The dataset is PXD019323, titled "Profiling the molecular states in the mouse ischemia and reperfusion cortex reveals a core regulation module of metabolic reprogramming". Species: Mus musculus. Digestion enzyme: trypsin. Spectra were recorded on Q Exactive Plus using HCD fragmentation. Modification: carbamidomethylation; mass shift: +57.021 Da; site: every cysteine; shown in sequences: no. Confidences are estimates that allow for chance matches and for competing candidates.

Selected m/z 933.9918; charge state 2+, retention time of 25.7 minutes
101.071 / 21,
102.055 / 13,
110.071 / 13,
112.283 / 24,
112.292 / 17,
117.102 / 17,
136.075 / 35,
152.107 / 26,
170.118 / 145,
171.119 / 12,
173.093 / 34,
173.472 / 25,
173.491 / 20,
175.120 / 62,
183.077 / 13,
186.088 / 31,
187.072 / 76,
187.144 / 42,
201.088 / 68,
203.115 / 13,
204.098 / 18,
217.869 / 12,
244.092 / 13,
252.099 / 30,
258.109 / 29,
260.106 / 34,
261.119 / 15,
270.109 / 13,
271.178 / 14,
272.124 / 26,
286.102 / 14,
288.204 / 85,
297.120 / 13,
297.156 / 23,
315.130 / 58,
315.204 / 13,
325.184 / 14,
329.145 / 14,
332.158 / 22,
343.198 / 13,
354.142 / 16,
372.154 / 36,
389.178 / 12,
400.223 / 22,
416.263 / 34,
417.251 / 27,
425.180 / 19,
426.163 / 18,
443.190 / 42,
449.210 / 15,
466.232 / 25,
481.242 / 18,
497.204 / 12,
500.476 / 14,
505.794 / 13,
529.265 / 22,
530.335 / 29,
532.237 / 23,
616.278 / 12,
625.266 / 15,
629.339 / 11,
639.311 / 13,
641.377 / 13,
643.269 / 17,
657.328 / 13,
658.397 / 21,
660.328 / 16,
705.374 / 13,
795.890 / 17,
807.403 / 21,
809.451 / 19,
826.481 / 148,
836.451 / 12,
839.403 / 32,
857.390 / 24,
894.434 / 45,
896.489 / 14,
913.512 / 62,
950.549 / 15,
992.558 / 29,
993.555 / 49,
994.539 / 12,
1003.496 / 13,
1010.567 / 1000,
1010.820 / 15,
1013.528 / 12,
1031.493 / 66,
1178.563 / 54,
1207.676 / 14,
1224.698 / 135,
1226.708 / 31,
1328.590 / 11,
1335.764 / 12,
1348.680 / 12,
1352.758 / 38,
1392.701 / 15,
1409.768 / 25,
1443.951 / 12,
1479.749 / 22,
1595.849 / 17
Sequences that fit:
* AEAGEGQK[hydroxyisobutyryl]PSPAQLELR (90%)
Share of listed intensity explained: 66%
Backbone bonds with an ion: 14 of 16
Taxon: Mus musculus
Order not shown by the fragments: A1-E2, P11-A12
Fragment annotation:
* 175.120 = y1
* 288.204 = y2
* 417.251 = y3
* 530.335 = y4
* 658.397 = y5
* 826.481 = y7
* 913.512 = y8
* 1010.567 = y9
* 505.794 = y9++
* 1224.698 = y10
* 1352.758 = y11
* 1409.768 = y12
* 1595.849 = y14
* 201.088 = b2
* 272.124 = b3
* 329.145 = b4
* 643.269 = b7
* 857.390 = b8
* 271.178 = y2-NH3
* 400.223 = y3-NH3
* 809.451 = y7-NH3
* 896.489 = y8-NH3
* 992.558 = y9-H2O
* 993.555 = y9-NH3
* 1207.676 = y10-NH3
* 183.077 = b2-H2O
* 497.204 = b6-H2O
* 625.266 = b7-H2O
* 839.403 = b8-H2O
* 173.093 = a2
* 186.088 = GQ internal
* 187.072 = GE internal
* 244.092 = GEG internal
* 258.109 = EAG internal
* 297.120 = EGQ-H2O internal
* 297.156 = PAQ internal
* 315.130 = EGQ internal
* 315.204 = QK[hydroxyisobutyryl]-CO internal
* 343.198 = QK[hydroxyisobutyryl] internal
* 372.154 = GEGQ internal
* 481.242 = PSPAQ internal
* 529.265 = EGQK[hydroxyisobutyryl] internal
* 101.071 = imm(Q)
* 102.055 = imm(E)